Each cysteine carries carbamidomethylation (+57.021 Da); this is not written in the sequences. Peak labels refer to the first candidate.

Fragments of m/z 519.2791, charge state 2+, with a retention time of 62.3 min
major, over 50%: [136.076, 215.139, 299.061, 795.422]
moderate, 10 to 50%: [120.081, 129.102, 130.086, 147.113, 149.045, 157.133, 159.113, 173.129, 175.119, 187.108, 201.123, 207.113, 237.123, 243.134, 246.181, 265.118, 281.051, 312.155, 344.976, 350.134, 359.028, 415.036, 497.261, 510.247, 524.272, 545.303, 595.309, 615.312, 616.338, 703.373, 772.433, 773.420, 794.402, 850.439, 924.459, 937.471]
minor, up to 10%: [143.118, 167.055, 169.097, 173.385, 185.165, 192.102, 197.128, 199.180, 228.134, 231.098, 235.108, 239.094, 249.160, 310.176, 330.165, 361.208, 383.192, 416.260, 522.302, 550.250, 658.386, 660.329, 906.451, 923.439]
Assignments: 129.10 = y1-H2O; 130.09 = y1-NH3; 136.08 = immonium Y; 147.11 = y1; 215.14 = a2; 243.13 = b2; 246.18 = y2; 312.16 = b3-H2O; 330.17 = b3; 350.13 = int(AYD); 361.21 = y3; 524.27 = y4; 595.31 = y5; 795.42 = y7; 906.45 = y8-H2O; 924.46 = y8
First choice: LESIAYDVK
Confidence: high
Elemental formula: C47H76N10O16; Precursor mass error: -0.4 ppm; Bonds covered: 8 of 8; Observed mass: 1036.544 Da; Order not shown by the fragments: none

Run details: Label-free metaproteomics of stool microbes from healthy volunteers and ulcerative colitis patients, run in parallel with 16S rRNA sequencing, to find proteins differing between the groups. A subset of samples was also enriched with a biotinylated fluorophosphonate probe to profile active serine hydrolases. Conditions of this sample: organism: human gut microbiota; material: fecal microbes (stool). The proteins were cleaved with trypsin. Which instrument and fragmentation? Orbitrap Fusion and HCD.